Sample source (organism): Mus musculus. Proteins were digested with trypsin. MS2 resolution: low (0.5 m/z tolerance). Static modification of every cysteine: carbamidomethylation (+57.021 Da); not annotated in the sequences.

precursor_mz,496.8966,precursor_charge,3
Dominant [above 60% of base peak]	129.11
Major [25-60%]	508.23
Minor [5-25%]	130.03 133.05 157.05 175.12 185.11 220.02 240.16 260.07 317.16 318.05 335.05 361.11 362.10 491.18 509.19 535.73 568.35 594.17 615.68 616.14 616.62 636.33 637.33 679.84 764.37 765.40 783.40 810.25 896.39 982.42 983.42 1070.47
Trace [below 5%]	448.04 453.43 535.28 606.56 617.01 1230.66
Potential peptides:
* MKCSSMQKFGER | 0.99
Modifications: only the fixed ones
Molecular formula: C60H101N19O19S3
Monoisotopic mass: 1487.6683 Da
Precursor mass error: -0.2 ppm
Intensity explained: 30%
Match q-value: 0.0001
Organism: Mus musculus
Neutral mass: 1487.668 Da
Residues the ladder does not order: G10-E11
Assigned peaks:
y4	508.23
y3	361.11
y5	636.33
y1	175.12
y10^2+	615.68
y6	764.37
y1-H2O	157.05
b5	594.17
b2	260.07
y8	982.42
y9^2+	535.73
y11^3+	453.43